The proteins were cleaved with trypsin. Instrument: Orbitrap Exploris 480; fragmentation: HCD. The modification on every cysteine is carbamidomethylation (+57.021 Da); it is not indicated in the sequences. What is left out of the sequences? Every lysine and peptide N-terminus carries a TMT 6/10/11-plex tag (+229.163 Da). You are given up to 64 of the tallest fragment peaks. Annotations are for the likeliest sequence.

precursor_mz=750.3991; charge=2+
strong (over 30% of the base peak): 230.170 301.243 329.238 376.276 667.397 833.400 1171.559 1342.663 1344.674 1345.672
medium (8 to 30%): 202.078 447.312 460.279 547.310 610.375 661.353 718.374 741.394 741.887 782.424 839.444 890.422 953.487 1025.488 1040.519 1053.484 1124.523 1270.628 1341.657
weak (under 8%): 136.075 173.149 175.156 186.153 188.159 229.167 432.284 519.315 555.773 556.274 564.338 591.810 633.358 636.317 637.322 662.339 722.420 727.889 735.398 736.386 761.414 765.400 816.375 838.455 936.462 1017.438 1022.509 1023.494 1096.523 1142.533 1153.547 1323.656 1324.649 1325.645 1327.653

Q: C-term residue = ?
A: Lysine, i.e. K.

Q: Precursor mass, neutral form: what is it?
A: The calculation (m/z − 1.00728) × 2 returns 1498.784 Da.

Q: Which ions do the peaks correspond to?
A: y1 at 376.28, y2 at 447.31, y3 at 610.38, y4 at 667.40, y5 at 782.42, y6 at 839.44, y7 at 953.49, y8 at 1040.52, y9 at 1171.56, b1 at 329.24, b2 at 460.28, b3 at 547.31, b4 at 661.35, b5 at 718.37, b6 at 833.40, b7 at 890.42, b8 at 1053.48, b9 at 1124.52, y5-NH3 at 765.40, y7-NH3 at 936.46, y8-H2O at 1022.51, y8-NH3 at 1023.49, y9-H2O at 1153.55, b6-NH3 at 816.38, a1 at 301.24, a2 at 432.28, a3 at 519.32, a4 at 633.36, a8 at 1025.49, a9 at 1096.52, prec-H2O^2 at 741.39, prec-NH3^2 at 741.89, imm. Y at 136.08, tag ion at 230.17

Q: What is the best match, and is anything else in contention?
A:
- VMSNGN[+0.9840]GYAK: firm

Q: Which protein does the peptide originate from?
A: 4-hydroxyphenylpyruvate dioxygenase (AOB46_15950, A0A0N0ZX11, Chryseobacterium indologenes), residues 226 to 235 (other genes whose proteins hold it: 3).

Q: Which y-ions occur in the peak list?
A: y1, y2, y3, y4, y5, y6, y7, y8 and y9.

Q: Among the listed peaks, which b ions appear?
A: b1, b2, b3, b4, b5, b6, b7, b8 and b9.

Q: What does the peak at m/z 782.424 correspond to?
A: That's y5 at m/z 782.424, in other words the last 5 residues (NGYAK), charge 1+.